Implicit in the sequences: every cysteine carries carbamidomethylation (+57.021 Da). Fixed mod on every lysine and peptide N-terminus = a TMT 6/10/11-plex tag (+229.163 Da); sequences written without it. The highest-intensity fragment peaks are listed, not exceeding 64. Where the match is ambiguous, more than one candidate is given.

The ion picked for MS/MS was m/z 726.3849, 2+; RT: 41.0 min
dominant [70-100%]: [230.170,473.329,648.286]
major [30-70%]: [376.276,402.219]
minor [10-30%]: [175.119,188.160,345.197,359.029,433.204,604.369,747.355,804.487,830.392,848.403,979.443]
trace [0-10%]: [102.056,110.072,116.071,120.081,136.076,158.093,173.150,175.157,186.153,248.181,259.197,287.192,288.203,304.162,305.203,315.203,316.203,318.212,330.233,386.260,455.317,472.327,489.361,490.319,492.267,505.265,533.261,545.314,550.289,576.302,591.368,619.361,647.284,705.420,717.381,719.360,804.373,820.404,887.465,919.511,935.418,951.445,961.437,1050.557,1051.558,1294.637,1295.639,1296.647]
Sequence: GDMDVTMPK
ID confidence: confident
Mods: only the fixed ones
Formula: C56[13C]8H108N12[15N]2O19S2
Mass error: -0.9 ppm
Intensity explained: 72%
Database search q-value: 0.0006
Taxon: Mus musculus
Residues whose order the peaks leave open: none
Ion assignments: 230.170 -> cleaved tag | 259.197 -> a1 | 287.192 -> b1 | 376.276 -> y1 | 402.219 -> b2 | 455.317 -> y2-H2O | 473.329 -> y2 | 505.265 -> a3 | 533.261 -> b3 | 604.369 -> y3 | 648.286 -> b4 | 705.420 -> y4 | 717.381 -> p-H2O(2+) | 719.360 -> a5 | 747.355 -> b5 | 804.487 -> y5 | 820.404 -> a6 | 830.392 -> b6-H2O | 848.403 -> b6 | 919.511 -> y6 | 951.445 -> a7 | 961.437 -> b7-H2O | 979.443 -> b7 | 1050.557 -> y7 | 1051.558 -> y7 isotope

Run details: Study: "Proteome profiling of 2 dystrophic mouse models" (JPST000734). The sample was sourced from Mus musculus. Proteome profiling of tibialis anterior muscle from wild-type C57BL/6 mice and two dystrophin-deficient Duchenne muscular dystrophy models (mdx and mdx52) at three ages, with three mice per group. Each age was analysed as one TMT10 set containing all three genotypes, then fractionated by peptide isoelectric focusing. The peptides come from proteins digested with trypsin. Acquired on Q Exactive with HCD.